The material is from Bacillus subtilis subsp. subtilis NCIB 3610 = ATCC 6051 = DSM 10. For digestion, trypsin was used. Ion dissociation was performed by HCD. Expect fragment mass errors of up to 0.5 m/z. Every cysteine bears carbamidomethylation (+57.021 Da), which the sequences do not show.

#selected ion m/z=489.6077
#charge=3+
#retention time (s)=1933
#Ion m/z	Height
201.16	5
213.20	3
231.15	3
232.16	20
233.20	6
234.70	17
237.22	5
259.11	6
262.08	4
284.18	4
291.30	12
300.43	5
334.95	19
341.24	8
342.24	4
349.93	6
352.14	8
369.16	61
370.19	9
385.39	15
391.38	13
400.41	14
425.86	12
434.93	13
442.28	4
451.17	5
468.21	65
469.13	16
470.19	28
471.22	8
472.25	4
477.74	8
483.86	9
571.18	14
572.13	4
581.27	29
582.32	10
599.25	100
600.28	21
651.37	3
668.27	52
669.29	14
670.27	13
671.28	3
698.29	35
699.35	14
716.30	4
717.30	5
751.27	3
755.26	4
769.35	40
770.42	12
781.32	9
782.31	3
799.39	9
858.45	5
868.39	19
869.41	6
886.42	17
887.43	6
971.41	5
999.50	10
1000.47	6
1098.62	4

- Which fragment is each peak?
  232.16 → y2
234.70 → y4^2
291.30 → y5^2 or b5-H2O^2
334.95 → y6^2
341.24 → b3
352.14 → y3-NH3
369.16 → y3
370.19 → y3 isotope
385.39 → y7^2
391.38 → b7-H2O^2
400.41 → b7^2
434.93 → y8^2 or b8-H2O^2
451.17 → y4-NH3
468.21 → y4
469.13 → y4 isotope
470.19 → b4
471.22 → b4 isotope
483.86 → parent-H2O^3
581.27 → y5
582.32 → y5 isotope
599.25 → b5 or y11^2
668.27 → y6
669.29 → y6 isotope
698.29 → b6
699.35 → b6 isotope
769.35 → y7
770.42 → y7 isotope
781.32 → b7-H2O
799.39 → b7
868.39 → y8
886.42 → b8
887.43 → b8 isotope
999.50 → b9
1000.47 → b9 isotope
1098.62 → b10

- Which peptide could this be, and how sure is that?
  RLAEEVTSLVHGR [99%]

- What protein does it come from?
  Tyrosine--tRNA ligase 1 (tyrS1, P22326), residues 299 to 311.

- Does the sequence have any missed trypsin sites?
  Uncut after R1; total 1.